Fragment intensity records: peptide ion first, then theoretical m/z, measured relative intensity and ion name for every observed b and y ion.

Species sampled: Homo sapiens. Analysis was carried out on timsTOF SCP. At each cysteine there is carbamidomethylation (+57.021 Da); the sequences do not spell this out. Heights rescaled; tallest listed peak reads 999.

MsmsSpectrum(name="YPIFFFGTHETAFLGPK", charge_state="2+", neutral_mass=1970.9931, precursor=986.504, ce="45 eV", Mz=[414.271,521.276,561.340,668.344,733.424,815.413,862.467,999.526,1411.668], i=[982,470,999,655,403,109,571,747,168], assignment=["y4+","b4+","y5+","b5+","y7+","b6+","y8+","y9+","b12+"])

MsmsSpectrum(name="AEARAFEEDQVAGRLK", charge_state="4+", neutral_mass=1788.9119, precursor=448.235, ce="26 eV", Mz=[416.298,428.225,443.759,473.319,499.262,508.280,510.225,544.357,574.254,643.425,646.331,646.336,775.373,1019.443], i=[706,608,676,481,766,984,774,999,819,473,751,473,683,721], assignment=["y3+","b4+","y8++","y4+","b5+","y9++","b9++","y5+","b10++","y6+","b6+","y11++","b7+","b9+"])

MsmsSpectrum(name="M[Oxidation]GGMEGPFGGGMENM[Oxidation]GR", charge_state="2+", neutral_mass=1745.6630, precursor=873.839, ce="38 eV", Mz=[379.176,393.126,493.219,522.169,579.190,622.261,810.323,823.311,867.345,924.366,937.354,1125.416,1168.487,1225.509,1254.459,1354.551], i=[225,999,658,891,697,457,248,643,519,674,232,565,163,604,77,465], assignment=["y3+","b4+","y4+","b5+","b6+","y5+","y7+","b8+","y8+","y9+","b10+","b12+","y11+","y12+","b13+","y13+"])

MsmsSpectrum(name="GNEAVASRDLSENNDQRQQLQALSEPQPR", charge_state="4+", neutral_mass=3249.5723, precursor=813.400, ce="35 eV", Mz=[372.151,413.725,471.220,497.283,513.272,713.358,826.442,897.466,897.479,992.957,1025.537,1213.076], i=[473,573,479,508,999,368,245,350,304,415,415,140], assignment=["b4+","y7++","b5+","y4+","y9++","y6+","y7+","y15++","y8+","b18++","y9+","b22++"])

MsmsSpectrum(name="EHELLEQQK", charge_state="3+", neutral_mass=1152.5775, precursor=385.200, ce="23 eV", Mz=[267.109,275.171,376.185,396.151,509.235,532.273,622.320], i=[567,780,763,999,977,550,309], assignment=["b2+","y2+","b6++","b3+","b4+","y4+","b5+"])

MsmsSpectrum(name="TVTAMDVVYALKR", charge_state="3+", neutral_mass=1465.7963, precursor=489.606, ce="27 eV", Mz=[303.214,325.703,373.208,375.237,416.298,424.771,482.285,487.335,547.805,583.324,619.276,633.847,650.398,683.382,749.467,848.535,963.562,1094.603], i=[329,590,481,815,320,333,724,373,607,959,387,639,999,126,468,369,297,257], assignment=["y2+","y5++","b4+","y6++","y3+","y7++","y8++","y4+","y9++","y10++","b6+","y11++","y5+","y12++","y6+","y7+","y8+","y9+"])

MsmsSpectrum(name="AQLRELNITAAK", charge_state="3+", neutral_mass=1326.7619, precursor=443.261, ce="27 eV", Mz=[289.187,390.235,469.288,503.319,564.840,598.331,617.362,628.870,711.415,730.446,825.458], i=[650,999,171,755,837,366,89,812,828,690,755], assignment=["y3+","y4+","b4+","y5+","y10++","b5+","y6+","y11++","b6+","y7+","b7+"])

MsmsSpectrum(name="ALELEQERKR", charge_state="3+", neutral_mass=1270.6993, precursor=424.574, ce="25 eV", Mz=[294.682,358.712,459.315,479.775,544.296,600.838,716.416,845.459], i=[808,696,266,707,999,383,420,324], assignment=["y4++","y5++","y3+","y7++","y8++","y9++","y5+","y6+"])

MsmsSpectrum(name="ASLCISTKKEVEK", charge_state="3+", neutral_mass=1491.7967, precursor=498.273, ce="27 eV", Mz=[531.314,611.329,632.361,667.871,711.387,948.536], i=[63,999,424,816,507,392], assignment=["y9++","y10++","y5+","y11++","y12++","y8+"])

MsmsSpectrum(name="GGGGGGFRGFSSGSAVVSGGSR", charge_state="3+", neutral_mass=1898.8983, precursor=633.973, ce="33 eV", Mz=[286.115,319.172,331.185,343.136,366.704,376.194,425.701,463.226,512.733,525.762,541.244,562.294,584.760,620.279,646.306,661.363,669.813,703.327,732.400,807.903,819.432,836.414,850.395,863.401,864.924,876.453,893.435,937.427,963.485,1024.459,1050.517,1081.481,1168.513,1239.550], i=[111,479,167,194,180,546,214,999,234,212,350,878,245,136,158,377,245,160,272,218,138,421,89,45,279,181,234,71,138,78,111,123,53,123], assignment=["b5+","y3+","y7++","b6+","y8++","y4+","b10++","y5+","b12++","y12++","b13++","y6+","b14++","b15++","b8+","y7+","b16++","b9+","y8+","y17++","y9+","y18++","b10+","b21++","y19++","y10+","y20++","b11+","y11+","b12+","y12+","b13+","b14+","b15+"])

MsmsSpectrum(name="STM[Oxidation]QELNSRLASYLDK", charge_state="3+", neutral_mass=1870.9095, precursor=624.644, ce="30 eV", Mz=[262.140,336.122,375.224,464.181,538.287,583.812,593.224,625.319,640.354,696.356,704.875,749.354,768.904,809.440,820.351,842.422], i=[643,495,240,356,236,999,522,282,476,620,643,486,939,236,393,934], assignment=["y2+","b3+","y3+","b4+","y4+","y10++","b5+","y5+","y11++","y6+","y12++","b13++","y13++","y7+","b7+","y14++"])

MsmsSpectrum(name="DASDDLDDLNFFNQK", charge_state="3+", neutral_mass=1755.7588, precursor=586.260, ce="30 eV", Mz=[342.179,389.214,399.201,504.157,536.283,627.312,683.351,732.268,797.394,847.295,910.478], i=[62,999,853,555,569,749,326,395,340,451,215], assignment=["y5++","y3+","y6++","b5+","y4+","y10++","y5+","b7+","y6+","b8+","y7+"])